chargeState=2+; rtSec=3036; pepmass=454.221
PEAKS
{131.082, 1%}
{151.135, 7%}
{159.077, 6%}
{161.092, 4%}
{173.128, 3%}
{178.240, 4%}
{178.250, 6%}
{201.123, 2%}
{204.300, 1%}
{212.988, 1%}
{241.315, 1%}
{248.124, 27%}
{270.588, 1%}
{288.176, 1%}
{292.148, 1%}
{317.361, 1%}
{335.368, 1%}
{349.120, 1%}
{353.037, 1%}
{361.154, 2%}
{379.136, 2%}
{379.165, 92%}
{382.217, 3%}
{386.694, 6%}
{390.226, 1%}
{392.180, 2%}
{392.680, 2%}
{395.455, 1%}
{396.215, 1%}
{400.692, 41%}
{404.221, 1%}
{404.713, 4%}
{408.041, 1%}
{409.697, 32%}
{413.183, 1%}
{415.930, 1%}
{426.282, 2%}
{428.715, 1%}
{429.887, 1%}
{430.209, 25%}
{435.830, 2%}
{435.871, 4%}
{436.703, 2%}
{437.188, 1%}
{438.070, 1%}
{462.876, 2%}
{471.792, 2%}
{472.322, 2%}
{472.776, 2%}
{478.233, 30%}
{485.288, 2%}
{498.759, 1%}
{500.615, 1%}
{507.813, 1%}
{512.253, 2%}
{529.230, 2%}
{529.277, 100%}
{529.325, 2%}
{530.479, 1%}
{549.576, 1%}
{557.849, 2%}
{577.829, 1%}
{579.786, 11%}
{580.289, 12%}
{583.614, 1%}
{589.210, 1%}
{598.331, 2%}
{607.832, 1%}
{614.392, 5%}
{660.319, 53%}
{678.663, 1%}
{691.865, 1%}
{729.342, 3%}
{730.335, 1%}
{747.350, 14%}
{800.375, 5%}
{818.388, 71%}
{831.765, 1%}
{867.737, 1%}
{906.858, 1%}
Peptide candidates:
* APNFVMSAA, secure
Formula: C40H62N10O12S
Calculated monoisotopic mass: 906.4269 Da
Matched intensity: 67%
Source protein: Neutrophil elastase (ELANE, P08246)
Protein positions: 61-69
Taxon: Homo sapiens
Residues whose order the peaks leave open: A1-F4
Peak identities: y2 (161.092) | y3 (248.124) | y4 (379.165) | y5 (478.233) | b4 (430.209) | b5 (529.277) | b6 (660.319) | b7 (747.350) | b8 (818.388) | y4-H2O (361.154) | b4-NH3 (413.183) | b5-NH3 (512.253) | b7-H2O (729.342) | b8-H2O (800.375) | internal SA-CO (131.082) | internal SA (159.077)

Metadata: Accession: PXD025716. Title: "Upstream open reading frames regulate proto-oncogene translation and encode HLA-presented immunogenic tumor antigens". The sample was taken from Homo sapiens. Sample details: material: CD34-enriched hematopoietic progenitor cells from mobilized blood; clinical group: benign (no hematological malignancy); extract: HLA class I peptides (W6/32 immunoaffinity); method: nano-LC-MS/MS, Orbitrap Fusion Lumos, CID, positive. Digestion: none; peptides measured without protease treatment. Peptide fragmentation: CID.